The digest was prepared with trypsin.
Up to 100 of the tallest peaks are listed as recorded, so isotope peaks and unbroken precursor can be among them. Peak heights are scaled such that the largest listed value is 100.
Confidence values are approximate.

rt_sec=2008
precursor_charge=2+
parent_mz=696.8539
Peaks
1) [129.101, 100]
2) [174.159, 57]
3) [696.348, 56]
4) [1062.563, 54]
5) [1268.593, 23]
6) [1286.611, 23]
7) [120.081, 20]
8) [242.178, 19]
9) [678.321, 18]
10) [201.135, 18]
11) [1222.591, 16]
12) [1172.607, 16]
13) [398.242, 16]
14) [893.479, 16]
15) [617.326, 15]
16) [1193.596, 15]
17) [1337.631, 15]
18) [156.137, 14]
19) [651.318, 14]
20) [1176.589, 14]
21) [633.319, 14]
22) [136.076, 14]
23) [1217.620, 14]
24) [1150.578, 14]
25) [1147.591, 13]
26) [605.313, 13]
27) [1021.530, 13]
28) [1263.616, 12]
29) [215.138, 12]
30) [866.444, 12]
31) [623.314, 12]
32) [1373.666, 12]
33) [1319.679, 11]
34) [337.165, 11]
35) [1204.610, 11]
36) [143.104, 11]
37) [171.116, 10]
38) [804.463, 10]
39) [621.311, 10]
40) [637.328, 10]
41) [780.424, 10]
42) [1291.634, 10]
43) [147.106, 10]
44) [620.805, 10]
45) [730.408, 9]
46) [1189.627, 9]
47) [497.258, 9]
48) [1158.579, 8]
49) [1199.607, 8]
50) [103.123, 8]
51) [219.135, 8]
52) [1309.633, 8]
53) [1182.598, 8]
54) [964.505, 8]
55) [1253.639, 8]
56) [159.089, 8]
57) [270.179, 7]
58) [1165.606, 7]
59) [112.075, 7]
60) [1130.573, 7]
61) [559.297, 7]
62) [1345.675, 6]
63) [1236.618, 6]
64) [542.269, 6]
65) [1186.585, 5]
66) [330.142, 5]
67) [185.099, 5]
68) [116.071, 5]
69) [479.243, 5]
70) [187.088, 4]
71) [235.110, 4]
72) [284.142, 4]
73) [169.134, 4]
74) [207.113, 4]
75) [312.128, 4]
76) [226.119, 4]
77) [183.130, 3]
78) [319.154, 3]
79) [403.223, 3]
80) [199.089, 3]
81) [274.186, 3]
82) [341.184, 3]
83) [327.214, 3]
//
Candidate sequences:
  IEEGAYIDVEVR [high]
Elemental formula: C61H97N15O22; Theoretical neutral mass: 1391.6933 Da; Cleavages seen: 8 of 11; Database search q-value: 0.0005; Neutral mass: 1391.693 Da; Cleavage: one end was not made by the enzyme
Peaks accounted for: immonium Y 136.08, a2 215.14, y2 274.19, y3 403.22, y5 617.33, y6 730.41, y7 893.48, y8 964.51, y9 1021.53, y10 1150.58